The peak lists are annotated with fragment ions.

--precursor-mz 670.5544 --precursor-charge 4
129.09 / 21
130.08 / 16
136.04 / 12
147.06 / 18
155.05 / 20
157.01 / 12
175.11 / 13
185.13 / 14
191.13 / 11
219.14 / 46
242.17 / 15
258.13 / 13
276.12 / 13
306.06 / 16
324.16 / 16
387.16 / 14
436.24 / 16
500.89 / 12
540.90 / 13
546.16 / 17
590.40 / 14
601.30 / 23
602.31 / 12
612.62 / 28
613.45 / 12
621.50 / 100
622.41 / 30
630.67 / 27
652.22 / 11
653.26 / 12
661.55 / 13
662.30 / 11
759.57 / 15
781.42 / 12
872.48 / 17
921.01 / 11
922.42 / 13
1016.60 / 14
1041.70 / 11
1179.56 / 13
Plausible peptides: unknown

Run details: The analysed material came from Mus musculus. MS instrument: Orbitrap Fusion Lumos. Fragments were measured at unit resolution, so match them within 0.5 m/z.